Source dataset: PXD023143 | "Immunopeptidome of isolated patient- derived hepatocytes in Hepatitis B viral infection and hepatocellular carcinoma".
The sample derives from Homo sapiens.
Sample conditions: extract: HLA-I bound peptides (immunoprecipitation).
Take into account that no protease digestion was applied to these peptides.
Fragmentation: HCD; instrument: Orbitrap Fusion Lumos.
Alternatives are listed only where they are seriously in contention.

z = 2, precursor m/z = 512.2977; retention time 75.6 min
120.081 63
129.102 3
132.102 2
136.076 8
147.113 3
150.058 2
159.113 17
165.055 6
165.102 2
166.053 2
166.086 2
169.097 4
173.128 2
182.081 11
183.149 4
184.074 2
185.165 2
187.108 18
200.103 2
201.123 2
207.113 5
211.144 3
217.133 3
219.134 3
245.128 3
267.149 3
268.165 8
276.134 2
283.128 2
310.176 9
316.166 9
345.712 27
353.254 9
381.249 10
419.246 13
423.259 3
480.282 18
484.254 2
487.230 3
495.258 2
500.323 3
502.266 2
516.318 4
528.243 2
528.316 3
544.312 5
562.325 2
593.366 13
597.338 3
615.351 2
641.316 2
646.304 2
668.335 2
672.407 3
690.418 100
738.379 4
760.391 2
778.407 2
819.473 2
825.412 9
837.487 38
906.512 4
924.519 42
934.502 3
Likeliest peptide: VSFPIGIYK - 99%
PTMs: none
Calculated monoisotopic mass: 1022.5801 Da
Intensity explained: 79%
Backbone bonds with an ion: 8 of 8
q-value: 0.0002
Species: Homo sapiens
Order not shown by the fragments: none
Fragment assignments: 120.08 (imm. F), 129.10 (y1-H2O), 136.08 (imm. Y), 147.11 (y1), 159.11 (a2), 169.10 (b2-H2O), 183.15 (int. PI-CO), 187.11 (b2), 211.14 (int. PI), 217.13 (int. FP-CO), 245.13 (int. FP), 268.17 (int. PIG), 310.18 (y2), 316.17 (b3-H2O), 345.71 (y6^2), 381.25 (int. PIGI), 419.25 (y7^2), 423.26 (y3), 480.28 (y4), 516.32 (a5), 544.31 (b5), 593.37 (y5), 690.42 (y6), 837.49 (y7), 906.51 (y8-H2O), 924.52 (y8)